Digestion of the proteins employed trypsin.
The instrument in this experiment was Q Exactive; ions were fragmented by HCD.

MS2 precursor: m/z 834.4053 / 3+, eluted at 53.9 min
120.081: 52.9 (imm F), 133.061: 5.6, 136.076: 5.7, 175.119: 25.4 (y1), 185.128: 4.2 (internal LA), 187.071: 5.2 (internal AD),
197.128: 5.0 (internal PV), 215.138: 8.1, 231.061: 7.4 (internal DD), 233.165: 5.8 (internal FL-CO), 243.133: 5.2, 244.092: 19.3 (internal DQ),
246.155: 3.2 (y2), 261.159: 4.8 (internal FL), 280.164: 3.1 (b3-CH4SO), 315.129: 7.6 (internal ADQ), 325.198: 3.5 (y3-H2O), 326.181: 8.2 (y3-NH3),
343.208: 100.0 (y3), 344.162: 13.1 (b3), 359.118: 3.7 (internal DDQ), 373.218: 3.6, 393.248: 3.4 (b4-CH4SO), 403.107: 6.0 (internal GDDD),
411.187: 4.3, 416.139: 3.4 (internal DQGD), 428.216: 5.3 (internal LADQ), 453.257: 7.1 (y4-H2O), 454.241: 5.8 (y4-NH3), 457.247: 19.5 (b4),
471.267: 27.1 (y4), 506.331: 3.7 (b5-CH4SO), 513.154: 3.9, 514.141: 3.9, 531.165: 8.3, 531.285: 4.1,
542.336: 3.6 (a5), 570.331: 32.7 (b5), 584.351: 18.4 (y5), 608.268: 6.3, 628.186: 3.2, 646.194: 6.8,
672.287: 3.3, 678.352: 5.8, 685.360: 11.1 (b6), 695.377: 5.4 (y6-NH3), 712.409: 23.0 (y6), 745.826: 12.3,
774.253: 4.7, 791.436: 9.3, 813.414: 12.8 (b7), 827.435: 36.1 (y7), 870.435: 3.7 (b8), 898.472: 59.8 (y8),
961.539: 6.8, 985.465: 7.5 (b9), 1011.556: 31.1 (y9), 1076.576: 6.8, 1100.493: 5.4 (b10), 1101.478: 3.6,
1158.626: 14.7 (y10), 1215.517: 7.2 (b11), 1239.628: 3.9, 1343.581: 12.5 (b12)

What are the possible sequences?
M[Oxidation]PVLIDQGDDDQFLADQLQPAR
Match confidence: 99%

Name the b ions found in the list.
b3, b4, b5, b6, b7, b8, b9, b10, b11 and b12.

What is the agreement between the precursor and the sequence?
Calculated m/z: 834.4041; error: +1.5 ppm.